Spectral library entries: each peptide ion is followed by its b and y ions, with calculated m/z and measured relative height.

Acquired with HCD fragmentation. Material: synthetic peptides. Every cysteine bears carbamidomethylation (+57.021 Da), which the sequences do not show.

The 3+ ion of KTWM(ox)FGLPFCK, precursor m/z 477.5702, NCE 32
147.113 9 y(1)
276.136 54 y(4)++
282.136 7 b(4)++
307.143 58 y(2)
332.678 1 y(5)++
355.670 1 b(5)++
384.181 8 b(6)++
416.229 1 b(3)
454.212 30 y(3)
551.265 100 y(4)
563.265 23 b(4)
664.349 5 y(5)
710.333 3 b(5)
721.370 3 y(6)
767.354 32 b(6)
868.439 1 y(7)
880.439 5 b(7)

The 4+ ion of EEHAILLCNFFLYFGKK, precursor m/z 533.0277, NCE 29
147.113 7 y(1)
240.152 2 y(4)++
275.208 3 y(2)
290.640 2 b(5)++
321.684 6 y(5)++
332.229 13 y(3)
347.182 3 b(6)++
378.226 3 y(6)++
396.151 7 b(3)
403.724 3 b(7)++
441.890 9 y(10)+++
451.760 8 y(7)++
467.188 20 b(4)
479.298 24 y(4)
479.585 5 y(11)+++
483.739 3 b(8)++
517.279 2 y(12)+++
525.295 13 y(8)++
540.761 3 b(9)++
580.273 46 b(5)
582.316 27 y(9)++
614.295 5 b(10)++
642.361 34 y(5)
662.331 100 y(10)++
693.357 53 b(6)
718.873 36 y(11)++
755.445 32 y(6)
775.415 8 y(12)++
806.441 14 b(7)
902.513 31 y(7)
966.471 3 b(8)
1049.582 11 y(8)
1080.514 4 b(9)
1163.625 9 y(9)
1227.583 1 b(10)
1323.655 2 y(10)

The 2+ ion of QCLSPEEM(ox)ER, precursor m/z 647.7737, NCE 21
175.119 1 y(1)
289.096 14 b(2)
402.181 11 b(3)
403.671 19 y(6)++
447.187 9 y(7)++
451.197 2 y(3)
489.213 11 b(4)
503.729 4 y(8)++
580.240 5 y(4)
583.744 2 y(9)++
806.335 100 y(6)
893.367 43 y(7)
1006.451 23 y(8)

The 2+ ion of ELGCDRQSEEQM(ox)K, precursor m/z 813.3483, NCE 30
147.113 32 y(1)
294.148 62 y(2)
422.207 10 y(3)
526.245 10 y(8)++
551.249 27 y(4)
575.213 9 b(5)
602.749 11 b(10)++
663.774 8 y(10)++
666.778 13 b(11)++
692.285 44 y(11)++
731.314 22 b(6)
740.296 14 b(12)++
748.827 41 y(12)++
767.324 8 y(6)
946.405 13 b(8)
1051.484 13 y(8)
1075.447 80 b(9)
1204.490 100 b(10)
1332.548 96 b(11)
1479.584 10 b(12)

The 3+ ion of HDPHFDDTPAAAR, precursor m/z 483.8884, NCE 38
175.119 33 y(1)
243.145 20 y(5)++
244.106 21 b(4)++
246.156 6 y(2)
253.093 99 b(2)
317.193 16 y(3)
317.640 5 b(5)++
350.146 11 b(3)
375.154 24 b(6)++
388.230 41 y(4)
432.667 25 b(7)++
485.283 100 y(5)
487.205 34 b(4)
550.760 10 y(10)++
586.331 37 y(6)
701.358 20 y(7)
816.385 23 y(8)
864.327 1 b(7)
963.453 21 y(9)

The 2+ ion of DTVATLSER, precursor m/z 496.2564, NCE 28
175.119 3 y(1)
217.082 22 b(2)
303.166 1 y(5)++
304.162 2 y(2)
316.150 11 b(3)
387.187 6 b(4)
388.219 2 y(7)++
391.194 13 y(3)
488.235 2 b(5)
504.278 17 y(4)
601.319 1 b(6)
605.325 53 y(5)
676.362 100 y(6)
775.431 35 y(7)

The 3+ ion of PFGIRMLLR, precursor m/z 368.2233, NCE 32
175.119 40 y(1)
245.128 3 b(2)
286.171 1 b(5)++
288.203 6 y(2)
302.150 1 b(3)
344.718 2 y(5)++
401.287 6 y(3)
429.771 49 y(7)++
503.305 100 y(8)++
532.328 17 y(4)
571.335 6 b(5)

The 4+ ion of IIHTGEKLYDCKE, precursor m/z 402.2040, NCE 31
148.060 63 y(1)
182.621 3 b(3)++
227.175 3 b(2)
233.145 2 b(4)++
276.155 46 y(2)
357.642 8 y(5)++
364.234 13 b(3)
390.224 8 b(7)++
414.184 6 y(6)++
436.186 100 y(3)
460.547 98 y(11)+++
465.282 11 b(4)
478.231 11 y(7)++
498.242 26 y(12)+++
542.753 3 y(8)++
551.213 56 y(4)
571.263 22 y(9)++
621.787 66 y(10)++
651.346 4 b(6)
690.317 18 y(11)++
714.276 75 y(5)
779.441 4 b(7)
827.360 25 y(6)
955.455 5 y(7)
1084.498 1 y(8)
1141.519 3 y(9)
1242.567 1 y(10)

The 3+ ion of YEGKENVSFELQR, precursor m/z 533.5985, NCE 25
175.119 5 y(1)
208.634 1 y(3)++
273.156 1 y(4)++
293.113 28 b(2)
303.178 8 y(2)
346.690 12 y(5)++
350.135 1 b(3)
361.161 2 b(6)++
390.206 7 y(6)++
410.695 12 b(7)++
416.262 27 y(3)
439.740 1 y(7)++
454.211 13 b(8)++
478.230 1 b(4)
527.746 3 b(9)++
545.304 46 y(4)
561.283 1 y(9)++
592.267 4 b(10)++
607.272 1 b(5)
625.330 2 y(10)++
648.809 1 b(11)++
653.841 100 y(11)++
692.373 58 y(5)
712.838 1 b(12)++
718.362 35 y(12)++
721.315 13 b(6)
779.405 53 y(6)
820.384 14 b(7)
878.473 2 y(7)
907.416 8 b(8)
992.516 3 y(8)
1054.484 2 b(9)
1121.559 3 y(9)
1183.527 1 b(10)

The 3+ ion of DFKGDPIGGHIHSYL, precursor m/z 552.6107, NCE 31
132.102 47 y(1)
263.103 9 b(2)
282.127 4 b(5)++
295.165 39 y(2)
330.653 19 b(6)++
382.197 5 y(3)
385.203 8 y(6)++
387.195 1 b(7)++
391.198 7 b(3)
413.714 5 y(7)++
415.706 2 b(8)++
442.225 15 y(8)++
448.219 20 b(4)
512.746 13 b(10)++
519.256 26 y(4)
547.293 57 y(10)++
563.246 100 b(5)
569.288 5 b(11)++
604.807 2 y(11)++
632.340 12 y(5)
633.317 26 y(12)++
637.817 40 b(12)++
660.299 64 b(6)
681.333 53 b(13)++
697.365 23 y(13)++
762.865 11 b(14)++
769.399 5 y(6)
773.383 8 b(7)
826.421 6 y(7)
830.404 2 b(8)
883.442 58 y(8)
887.426 3 b(9)
996.526 5 y(9)
1024.485 3 b(10)
1093.579 4 y(10)
1137.569 6 b(11)

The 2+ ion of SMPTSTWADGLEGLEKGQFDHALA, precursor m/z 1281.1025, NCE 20
411.235 19 y(4)
526.262 5 y(5)
605.260 4 b(6)
673.330 5 y(6)
791.339 4 b(7)
858.410 9 y(8)
862.376 7 b(8)
977.403 30 b(9)
978.976 5 y(18)++
986.505 9 y(9)
1029.500 3 y(19)++
1073.016 5 y(20)++
1115.548 9 y(10)
1144.518 20 b(21)++
1147.509 3 b(11)
1172.066 75 y(22)++
1180.037 51 b(22)++
1236.579 100 b(23)++
1237.586 17 y(23)++
1276.551 12 b(12)
1285.654 14 y(12)
1414.696 9 y(13)
1446.657 3 b(14)
1575.700 3 b(15)
1584.802 33 y(15)
1699.829 10 y(16)
1703.795 3 b(16)
1770.866 7 y(17)
1956.945 4 y(18)